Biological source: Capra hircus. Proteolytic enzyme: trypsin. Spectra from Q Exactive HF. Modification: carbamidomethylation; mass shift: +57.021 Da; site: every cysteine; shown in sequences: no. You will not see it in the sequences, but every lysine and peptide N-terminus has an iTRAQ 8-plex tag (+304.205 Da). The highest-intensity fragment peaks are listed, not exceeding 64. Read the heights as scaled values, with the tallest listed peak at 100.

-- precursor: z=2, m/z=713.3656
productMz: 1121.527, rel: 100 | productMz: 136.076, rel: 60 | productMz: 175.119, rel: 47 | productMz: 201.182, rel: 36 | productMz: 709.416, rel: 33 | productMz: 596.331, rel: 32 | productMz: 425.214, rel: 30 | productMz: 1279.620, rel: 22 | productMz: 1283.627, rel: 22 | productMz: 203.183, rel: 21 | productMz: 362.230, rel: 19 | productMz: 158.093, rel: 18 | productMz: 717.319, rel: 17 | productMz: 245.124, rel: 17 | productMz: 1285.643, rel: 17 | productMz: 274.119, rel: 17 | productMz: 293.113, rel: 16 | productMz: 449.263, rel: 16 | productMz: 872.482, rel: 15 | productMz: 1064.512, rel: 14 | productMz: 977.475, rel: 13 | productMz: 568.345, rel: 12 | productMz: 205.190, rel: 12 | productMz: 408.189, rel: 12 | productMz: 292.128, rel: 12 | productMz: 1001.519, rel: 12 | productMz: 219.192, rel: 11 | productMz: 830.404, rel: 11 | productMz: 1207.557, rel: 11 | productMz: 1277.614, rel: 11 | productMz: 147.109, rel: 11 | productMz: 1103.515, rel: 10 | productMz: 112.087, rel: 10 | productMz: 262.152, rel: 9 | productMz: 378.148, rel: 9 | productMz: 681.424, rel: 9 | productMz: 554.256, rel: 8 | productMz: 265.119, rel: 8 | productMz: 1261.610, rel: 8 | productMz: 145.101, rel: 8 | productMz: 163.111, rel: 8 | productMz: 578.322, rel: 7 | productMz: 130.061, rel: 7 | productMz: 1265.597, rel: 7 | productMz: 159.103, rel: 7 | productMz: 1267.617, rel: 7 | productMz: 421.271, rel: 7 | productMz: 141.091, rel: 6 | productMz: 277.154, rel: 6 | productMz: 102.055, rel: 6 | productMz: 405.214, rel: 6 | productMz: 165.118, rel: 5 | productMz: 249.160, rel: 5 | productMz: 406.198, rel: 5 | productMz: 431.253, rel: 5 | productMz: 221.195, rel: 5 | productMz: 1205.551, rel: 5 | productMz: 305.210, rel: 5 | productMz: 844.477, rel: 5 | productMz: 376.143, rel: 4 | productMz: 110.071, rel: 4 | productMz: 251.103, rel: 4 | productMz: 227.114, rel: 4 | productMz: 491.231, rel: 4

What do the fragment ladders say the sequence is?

The precursor ion at m/z 713.3656 carries charge 2+, so its neutral mass is 1424.717 Da.

The y series is read from the C-terminus and starts from water plus a proton (19.018):
y1 175.119: +156.101 = R
y2 262.152: +87.033 = S
y3 425.214: +163.062 = Y
y4 554.256: +129.042 = E
y5 717.319: +163.063 = Y
y6 830.404: +113.085 = L/I
y7 977.475: +147.071 = F
y8 1064.512: +87.037 = S
From the final y ion to the full peptide (MH+): 361.21 = G with the terminal +304.21

b series from the N-terminal end, starting value H+ (1.007):
b1 362.230: +361.223 = G with the terminal +304.21
b2 449.263: +87.033 = S
b3 596.331: +147.068 = F
b4 709.416: +113.085 = L/I
b5 872.482: +163.066 = Y
b6 1001.519: +129.037 = E
The last b ion falls 406.19 short of MH+ minus water, which corresponds to a stretch that the mass alone does not identify

So the match is GSFLYEYSR, and its mass works out to 1424.724 Da. Note that the steps do not separate L from I.

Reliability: 0.99
Explained peaks: 175.119 y(1), 262.152 y(2), 425.214 y(3), 554.256 y(4), 717.319 y(5), 830.404 y(6), 977.475 y(7), 1064.512 y(8), 362.230 b(1), 449.263 b(2), 596.331 b(3), 709.416 b(4), 872.482 b(5), 1001.519 b(6), 158.093 y(1)-NH3, 245.124 y(2)-NH3, 408.189 y(3)-NH3, 431.253 b(2)-H2O, 578.322 b(3)-H2O, 421.271 a(2), 568.345 a(3), 681.424 a(4), 249.160 int LY-CO, 251.103 int YS, 265.119 int YE-CO, 277.154 int LY, 293.113 int YE, 406.198 int LYE, 102.055 imm. E, 112.087 imm. R-NH3, 136.076 imm. Y, 305.210 cleaved tag